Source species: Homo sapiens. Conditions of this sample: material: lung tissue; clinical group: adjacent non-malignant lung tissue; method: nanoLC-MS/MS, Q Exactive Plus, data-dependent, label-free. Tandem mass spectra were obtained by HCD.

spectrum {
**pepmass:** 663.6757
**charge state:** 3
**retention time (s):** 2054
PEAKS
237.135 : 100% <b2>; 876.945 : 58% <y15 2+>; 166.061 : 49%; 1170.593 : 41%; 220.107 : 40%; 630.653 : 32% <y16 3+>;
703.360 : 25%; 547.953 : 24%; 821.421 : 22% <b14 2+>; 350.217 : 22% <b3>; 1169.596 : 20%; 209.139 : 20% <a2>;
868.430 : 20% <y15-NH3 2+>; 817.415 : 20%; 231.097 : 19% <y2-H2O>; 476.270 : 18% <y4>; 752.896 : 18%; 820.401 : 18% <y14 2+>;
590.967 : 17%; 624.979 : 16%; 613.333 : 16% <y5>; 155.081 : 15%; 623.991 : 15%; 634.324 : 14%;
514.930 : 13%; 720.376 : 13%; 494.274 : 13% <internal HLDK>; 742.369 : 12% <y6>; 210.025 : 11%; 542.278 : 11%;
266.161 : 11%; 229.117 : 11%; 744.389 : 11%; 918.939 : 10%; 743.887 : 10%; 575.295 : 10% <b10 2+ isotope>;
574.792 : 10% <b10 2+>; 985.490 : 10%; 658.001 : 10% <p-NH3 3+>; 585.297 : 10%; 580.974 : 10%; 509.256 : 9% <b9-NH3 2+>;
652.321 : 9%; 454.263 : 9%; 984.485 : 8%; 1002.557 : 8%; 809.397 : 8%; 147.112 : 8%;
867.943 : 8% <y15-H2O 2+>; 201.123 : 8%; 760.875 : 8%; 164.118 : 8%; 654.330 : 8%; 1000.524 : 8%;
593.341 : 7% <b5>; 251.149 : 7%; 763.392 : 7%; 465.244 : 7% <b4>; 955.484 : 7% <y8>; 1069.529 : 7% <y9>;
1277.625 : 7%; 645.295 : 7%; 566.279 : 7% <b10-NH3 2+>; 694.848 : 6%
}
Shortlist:
1. VHLDKAQQNNVEHKVET [confident, 99%]
Theoretical neutral mass: 1988.0076 Da
Matched intensity: 44%
Species: Homo sapiens
Neutral mass: 1988.005 Da
Residues the ladder does not order: A6-Q8, V15-T17